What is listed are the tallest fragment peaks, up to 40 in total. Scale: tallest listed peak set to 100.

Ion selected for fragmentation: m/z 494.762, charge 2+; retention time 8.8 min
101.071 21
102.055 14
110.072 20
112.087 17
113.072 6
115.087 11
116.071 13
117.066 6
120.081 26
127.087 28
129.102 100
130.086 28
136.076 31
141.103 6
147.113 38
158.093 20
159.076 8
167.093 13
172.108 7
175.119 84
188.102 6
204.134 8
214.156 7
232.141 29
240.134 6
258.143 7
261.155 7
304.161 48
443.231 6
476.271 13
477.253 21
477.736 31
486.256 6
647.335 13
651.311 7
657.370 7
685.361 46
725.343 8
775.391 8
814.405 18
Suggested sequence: [Carbamidomethyl]-RQTIEER [more likely than not]
Neutral mass: 987.509 Da
Interpreted peaks: 101.071 imm. Q, 102.055 imm. E, 112.087 imm. R-NH3, 158.093 y1-NH3, 175.119 y1, 304.161 y2, 443.231 b3, 647.335 y5, 657.370 a5, 685.361 b5, 775.391 y6, 814.405 b6

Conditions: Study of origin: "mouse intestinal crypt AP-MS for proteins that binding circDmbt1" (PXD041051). The sample material stems from Mus musculus. The sample: material: intestinal crypt protein extract; treatment: circDmbt1 RNA probe pull-down; extract: biotin RNA probe pull-down eluate. Proteolysis: trypsin. Data were collected with HCD fragmentation on Q Exactive.